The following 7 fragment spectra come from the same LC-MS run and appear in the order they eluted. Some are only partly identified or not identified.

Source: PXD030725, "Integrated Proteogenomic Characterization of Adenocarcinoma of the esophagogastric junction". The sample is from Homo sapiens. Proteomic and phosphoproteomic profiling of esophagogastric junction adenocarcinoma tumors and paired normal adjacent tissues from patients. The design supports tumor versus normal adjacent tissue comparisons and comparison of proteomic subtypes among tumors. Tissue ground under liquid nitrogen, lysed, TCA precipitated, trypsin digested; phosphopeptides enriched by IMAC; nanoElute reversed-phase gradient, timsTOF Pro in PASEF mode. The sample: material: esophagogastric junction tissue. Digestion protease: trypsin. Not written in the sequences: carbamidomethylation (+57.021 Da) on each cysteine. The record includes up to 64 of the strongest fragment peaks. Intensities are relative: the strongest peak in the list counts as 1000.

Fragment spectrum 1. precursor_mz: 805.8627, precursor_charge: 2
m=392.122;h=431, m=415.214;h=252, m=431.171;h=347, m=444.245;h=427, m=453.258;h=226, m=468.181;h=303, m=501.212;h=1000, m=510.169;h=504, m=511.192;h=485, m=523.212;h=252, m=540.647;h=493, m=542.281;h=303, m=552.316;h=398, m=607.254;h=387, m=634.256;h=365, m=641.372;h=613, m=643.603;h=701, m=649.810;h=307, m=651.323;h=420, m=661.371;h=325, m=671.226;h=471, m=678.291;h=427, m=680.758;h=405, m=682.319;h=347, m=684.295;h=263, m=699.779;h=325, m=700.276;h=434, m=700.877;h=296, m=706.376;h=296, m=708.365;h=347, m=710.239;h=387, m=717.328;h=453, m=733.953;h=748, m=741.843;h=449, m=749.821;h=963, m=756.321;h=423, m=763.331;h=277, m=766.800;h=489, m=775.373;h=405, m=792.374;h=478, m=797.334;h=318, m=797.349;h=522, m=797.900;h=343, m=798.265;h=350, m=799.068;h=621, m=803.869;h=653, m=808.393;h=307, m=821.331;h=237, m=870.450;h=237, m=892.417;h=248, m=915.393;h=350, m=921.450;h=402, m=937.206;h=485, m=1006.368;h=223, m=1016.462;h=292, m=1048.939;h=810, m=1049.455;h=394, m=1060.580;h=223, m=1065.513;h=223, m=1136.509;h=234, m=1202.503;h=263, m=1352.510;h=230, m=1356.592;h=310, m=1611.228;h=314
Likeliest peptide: GRSSSM[+15.9949]GLQEYHSR (less likely)
Labelled peaks:
* 792.37 = b8
* 797.35 = precursor-NH3^2
* 1049.46 = b10
* 1136.51 = y9

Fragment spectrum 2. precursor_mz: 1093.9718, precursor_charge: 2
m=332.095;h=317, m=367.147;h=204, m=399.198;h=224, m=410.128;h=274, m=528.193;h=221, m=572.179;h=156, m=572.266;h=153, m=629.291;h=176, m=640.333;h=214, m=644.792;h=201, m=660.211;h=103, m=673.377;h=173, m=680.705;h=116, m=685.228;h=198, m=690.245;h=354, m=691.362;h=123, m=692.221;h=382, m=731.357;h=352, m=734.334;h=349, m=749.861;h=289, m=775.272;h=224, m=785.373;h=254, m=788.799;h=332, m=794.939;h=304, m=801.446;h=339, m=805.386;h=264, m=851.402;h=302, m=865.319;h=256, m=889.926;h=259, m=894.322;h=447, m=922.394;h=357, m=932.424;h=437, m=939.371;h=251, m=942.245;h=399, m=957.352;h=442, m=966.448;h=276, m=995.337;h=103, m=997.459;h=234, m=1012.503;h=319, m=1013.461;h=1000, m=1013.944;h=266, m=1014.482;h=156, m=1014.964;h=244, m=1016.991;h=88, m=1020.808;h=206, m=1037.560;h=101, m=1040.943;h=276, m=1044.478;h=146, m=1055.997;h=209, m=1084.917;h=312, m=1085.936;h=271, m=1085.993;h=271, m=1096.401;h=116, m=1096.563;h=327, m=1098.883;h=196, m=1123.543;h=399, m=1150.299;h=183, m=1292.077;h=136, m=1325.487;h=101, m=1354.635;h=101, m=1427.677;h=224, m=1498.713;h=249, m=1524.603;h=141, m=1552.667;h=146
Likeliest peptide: no peptide assigned

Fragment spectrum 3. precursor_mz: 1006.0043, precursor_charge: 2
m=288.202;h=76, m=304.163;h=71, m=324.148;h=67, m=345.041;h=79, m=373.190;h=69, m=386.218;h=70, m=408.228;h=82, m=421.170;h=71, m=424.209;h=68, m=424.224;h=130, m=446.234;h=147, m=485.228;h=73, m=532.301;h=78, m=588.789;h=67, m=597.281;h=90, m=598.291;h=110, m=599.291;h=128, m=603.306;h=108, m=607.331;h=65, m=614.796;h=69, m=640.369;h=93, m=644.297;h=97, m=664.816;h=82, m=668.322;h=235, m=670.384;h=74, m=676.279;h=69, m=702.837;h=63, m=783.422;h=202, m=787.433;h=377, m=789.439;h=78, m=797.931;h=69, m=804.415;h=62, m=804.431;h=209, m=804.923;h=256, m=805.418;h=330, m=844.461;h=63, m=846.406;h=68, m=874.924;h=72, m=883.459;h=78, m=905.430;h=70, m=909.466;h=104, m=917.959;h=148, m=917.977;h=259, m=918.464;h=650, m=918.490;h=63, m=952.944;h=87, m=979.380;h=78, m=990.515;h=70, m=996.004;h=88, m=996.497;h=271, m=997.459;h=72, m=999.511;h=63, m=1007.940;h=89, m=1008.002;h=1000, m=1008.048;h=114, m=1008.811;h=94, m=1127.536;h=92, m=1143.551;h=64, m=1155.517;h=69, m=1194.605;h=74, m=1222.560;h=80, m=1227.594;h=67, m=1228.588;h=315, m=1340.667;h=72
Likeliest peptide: no peptide assigned

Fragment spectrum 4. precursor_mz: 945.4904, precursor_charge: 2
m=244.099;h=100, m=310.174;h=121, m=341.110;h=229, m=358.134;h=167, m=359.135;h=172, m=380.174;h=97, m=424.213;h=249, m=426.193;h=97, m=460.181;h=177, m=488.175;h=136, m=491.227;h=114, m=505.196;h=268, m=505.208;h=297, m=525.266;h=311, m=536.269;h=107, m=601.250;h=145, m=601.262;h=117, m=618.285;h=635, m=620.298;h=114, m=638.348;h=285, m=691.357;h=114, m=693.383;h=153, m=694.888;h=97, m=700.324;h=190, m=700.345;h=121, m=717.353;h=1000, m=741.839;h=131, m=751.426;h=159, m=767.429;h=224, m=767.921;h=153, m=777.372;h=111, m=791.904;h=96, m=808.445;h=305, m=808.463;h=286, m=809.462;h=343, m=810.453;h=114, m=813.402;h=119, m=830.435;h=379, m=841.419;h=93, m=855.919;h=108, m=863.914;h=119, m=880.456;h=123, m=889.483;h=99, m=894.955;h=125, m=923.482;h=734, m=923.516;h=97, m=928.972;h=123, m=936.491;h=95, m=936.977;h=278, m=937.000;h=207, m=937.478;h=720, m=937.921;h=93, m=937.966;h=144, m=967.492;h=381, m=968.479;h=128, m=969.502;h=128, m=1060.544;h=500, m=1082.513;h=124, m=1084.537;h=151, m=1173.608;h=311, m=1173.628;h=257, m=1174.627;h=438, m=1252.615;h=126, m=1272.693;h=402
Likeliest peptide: NNEFIVIHNGIITNYK as its M+1 isotope (highly likely)
Labelled peaks:
* 310.17 = y2
* 341.11 = b3-NH3
* 358.13 = b3
* 424.21 = y3
* 488.18 = b4-NH3
* 505.21 = b4
* 525.27 = y4
* 601.26 = b5-NH3
* 618.29 = b5
* 638.35 = y5
* 700.32 = b6-NH3
* 717.35 = b6
* 751.43 = y6
* 808.46 = y7
* 809.46 = y7 iso1
* 813.40 = b7-NH3
* 830.44 = b7
* 936.49 = precursor-NH3^2
* 937.00 = precursor-NH3^2 iso1
* 967.49 = b8

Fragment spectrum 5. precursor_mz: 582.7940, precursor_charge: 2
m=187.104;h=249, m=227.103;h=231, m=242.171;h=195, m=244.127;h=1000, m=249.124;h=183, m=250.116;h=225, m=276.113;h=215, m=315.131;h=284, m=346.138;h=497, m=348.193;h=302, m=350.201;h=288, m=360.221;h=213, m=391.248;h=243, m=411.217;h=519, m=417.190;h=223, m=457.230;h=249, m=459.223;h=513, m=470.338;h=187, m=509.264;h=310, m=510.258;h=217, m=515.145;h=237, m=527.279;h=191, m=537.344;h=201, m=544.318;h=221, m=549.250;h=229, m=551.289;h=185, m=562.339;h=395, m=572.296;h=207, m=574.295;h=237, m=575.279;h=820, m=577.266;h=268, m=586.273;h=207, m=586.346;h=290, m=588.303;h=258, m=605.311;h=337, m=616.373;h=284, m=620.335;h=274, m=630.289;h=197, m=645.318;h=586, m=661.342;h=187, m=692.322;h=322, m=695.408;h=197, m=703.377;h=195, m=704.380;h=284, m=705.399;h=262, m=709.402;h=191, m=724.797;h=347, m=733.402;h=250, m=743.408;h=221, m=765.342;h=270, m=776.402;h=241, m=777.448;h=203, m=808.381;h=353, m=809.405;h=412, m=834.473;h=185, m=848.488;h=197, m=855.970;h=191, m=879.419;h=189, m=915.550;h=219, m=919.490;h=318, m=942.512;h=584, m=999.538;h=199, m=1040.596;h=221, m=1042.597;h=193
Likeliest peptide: no reliable match

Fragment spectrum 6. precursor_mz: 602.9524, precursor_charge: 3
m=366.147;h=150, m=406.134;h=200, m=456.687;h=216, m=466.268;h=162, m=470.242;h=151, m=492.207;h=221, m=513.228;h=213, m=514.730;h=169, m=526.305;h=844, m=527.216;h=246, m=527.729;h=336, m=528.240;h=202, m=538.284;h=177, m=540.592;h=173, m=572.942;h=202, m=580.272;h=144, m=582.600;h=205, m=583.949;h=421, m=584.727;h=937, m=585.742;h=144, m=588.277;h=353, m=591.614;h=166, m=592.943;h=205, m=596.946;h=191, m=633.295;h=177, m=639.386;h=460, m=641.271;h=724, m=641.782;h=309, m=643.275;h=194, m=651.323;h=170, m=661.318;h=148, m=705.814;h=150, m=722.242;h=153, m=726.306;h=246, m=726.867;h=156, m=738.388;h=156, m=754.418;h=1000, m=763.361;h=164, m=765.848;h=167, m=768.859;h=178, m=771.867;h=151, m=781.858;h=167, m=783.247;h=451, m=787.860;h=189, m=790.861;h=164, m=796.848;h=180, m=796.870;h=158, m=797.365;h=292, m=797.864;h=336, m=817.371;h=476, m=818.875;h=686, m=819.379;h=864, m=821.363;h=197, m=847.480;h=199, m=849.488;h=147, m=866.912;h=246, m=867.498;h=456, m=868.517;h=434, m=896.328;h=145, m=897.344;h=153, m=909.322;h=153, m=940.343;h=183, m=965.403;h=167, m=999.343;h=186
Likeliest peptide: unidentified

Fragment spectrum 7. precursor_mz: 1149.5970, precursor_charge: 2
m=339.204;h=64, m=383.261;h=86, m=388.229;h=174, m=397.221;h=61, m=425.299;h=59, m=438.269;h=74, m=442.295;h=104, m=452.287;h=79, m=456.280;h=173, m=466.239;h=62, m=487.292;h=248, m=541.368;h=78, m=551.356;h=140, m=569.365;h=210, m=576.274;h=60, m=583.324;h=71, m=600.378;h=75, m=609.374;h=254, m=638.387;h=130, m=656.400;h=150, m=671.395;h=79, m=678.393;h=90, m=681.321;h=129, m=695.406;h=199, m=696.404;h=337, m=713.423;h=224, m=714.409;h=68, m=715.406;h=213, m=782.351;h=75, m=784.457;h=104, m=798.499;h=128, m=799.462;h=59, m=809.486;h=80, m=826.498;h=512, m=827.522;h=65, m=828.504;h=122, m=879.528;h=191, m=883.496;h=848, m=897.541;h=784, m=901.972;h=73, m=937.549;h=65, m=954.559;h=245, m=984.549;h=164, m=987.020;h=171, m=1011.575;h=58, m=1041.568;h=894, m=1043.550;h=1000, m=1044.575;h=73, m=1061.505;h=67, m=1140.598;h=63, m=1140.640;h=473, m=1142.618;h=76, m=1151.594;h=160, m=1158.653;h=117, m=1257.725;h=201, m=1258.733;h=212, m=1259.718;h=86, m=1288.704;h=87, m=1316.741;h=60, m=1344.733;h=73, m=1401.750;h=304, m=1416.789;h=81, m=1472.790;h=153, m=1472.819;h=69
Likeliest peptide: VLPWLSPEVLQQNLQGYDAK (less likely); else CTRSVSIPAPAYYARLVAFR (less likely)
More than one peptide fits the precursor and some of the fragments.
Labelled peaks, taking the likeliest candidate:
* 609.37 = b5
* 678.39 = b6-H2O
* 681.32 = y6
* 696.40 = b6
* 901.97 = y16^2
* 1043.55 = y18^2
* 1140.60 = precursor-H2O^2